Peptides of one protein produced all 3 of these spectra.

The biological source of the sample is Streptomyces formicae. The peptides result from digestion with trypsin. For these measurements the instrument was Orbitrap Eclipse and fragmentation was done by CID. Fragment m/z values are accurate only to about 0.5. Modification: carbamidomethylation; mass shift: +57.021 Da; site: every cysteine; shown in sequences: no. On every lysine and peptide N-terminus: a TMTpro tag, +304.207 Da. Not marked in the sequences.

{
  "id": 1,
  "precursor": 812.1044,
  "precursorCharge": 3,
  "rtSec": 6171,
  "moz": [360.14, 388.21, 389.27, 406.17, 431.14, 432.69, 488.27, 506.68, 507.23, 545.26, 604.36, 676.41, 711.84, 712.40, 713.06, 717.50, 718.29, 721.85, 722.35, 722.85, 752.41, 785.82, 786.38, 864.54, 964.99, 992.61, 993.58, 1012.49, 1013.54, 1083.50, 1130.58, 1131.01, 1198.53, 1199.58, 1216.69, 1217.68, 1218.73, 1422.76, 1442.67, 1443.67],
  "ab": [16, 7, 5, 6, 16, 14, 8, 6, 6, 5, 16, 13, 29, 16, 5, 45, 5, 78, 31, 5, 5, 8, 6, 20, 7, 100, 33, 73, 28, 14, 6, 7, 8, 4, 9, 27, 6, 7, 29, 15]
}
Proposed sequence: VTVLFQPFDAPYTYAEIR
Reliability: 0.99
Ion assignments:
- b5^2, 432.69
- y4, 488.27
- y8^2, 506.68
- b3, 604.36
- b9^2, 676.41
- b10^2, 711.84
- b4, 717.50
- y12^2, 721.85
- y6, 752.41
- y13^2, 785.82
- b5, 864.54
- b14-H2O^2, 964.99
- b6, 992.61
- b6 isotope, 993.58
- y8, 1012.49
- y8 isotope, 1013.54
- y9, 1083.50
- b17^2, 1130.58
- y10, 1198.53
- y10 isotope, 1199.58
- b10, 1422.76
- y12, 1442.67
- y12 isotope, 1443.67

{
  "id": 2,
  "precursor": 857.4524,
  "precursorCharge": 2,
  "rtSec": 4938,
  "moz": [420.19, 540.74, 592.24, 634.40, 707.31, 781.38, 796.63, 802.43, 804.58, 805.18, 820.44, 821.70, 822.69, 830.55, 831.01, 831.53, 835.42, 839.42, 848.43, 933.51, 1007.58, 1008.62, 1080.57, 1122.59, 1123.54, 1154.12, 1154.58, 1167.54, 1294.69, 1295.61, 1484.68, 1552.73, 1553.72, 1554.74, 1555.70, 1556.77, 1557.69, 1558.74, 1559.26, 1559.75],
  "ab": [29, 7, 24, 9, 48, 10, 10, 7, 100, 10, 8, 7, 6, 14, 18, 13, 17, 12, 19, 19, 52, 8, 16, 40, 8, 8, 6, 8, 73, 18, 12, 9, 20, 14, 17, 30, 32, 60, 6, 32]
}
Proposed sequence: DGDDLLFSTTIGR
Reliability: 0.99
Ion assignments:
- b1, 420.19
- b3, 592.24
- y6, 634.40
- b4, 707.31
- y7, 781.38
- b5-H2O, 802.43
- b5, 820.44
- parent-H2O^2, 848.43
- b6, 933.51
- y9, 1007.58
- y9 isotope, 1008.62
- b7, 1080.57
- y10, 1122.59
- y10 isotope, 1123.54
- b8, 1167.54
- y12, 1294.69
- y12 isotope, 1295.61

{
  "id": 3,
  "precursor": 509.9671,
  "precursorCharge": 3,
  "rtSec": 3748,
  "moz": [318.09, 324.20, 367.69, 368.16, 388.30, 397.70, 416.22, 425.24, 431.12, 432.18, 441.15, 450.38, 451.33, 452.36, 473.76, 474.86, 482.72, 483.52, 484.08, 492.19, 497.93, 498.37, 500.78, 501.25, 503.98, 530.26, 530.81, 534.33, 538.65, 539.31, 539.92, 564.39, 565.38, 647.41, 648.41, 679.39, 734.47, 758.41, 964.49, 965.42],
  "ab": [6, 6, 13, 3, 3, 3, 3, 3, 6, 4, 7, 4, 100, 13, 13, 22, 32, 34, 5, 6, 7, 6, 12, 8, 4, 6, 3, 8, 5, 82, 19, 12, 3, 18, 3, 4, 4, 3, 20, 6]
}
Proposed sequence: SAALSDDLK
Reliability: 0.99
Ion assignments:
- b4^2, 324.20
- b5^2, 367.69
- y4^2, 397.70
- b6-H2O^2, 416.22
- b6^2, 425.24
- y1, 451.33
- y1 isotope, 452.36
- b7-H2O^2, 473.76
- b7^2, 482.72
- y6^2, 497.93
- b8-H2O^2, 530.26
- b3, 534.33
- b8^2, 539.31
- y2, 564.39
- y2 isotope, 565.38
- b4, 647.41
- b4 isotope, 648.41
- y3, 679.39
- b5, 734.47
- b7, 964.49
- b7 isotope, 965.42

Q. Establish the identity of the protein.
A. Putative oxidoreductase (KY5_3731c, A0A291QAM4).

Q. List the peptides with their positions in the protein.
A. SAALSDDLK (2-10), DGDDLLFSTTIGR (40-52), VTVLFQPFDAPYTYAEIR (64-81).

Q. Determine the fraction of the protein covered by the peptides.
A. Sequence coverage is 30% (40 of 134 residues).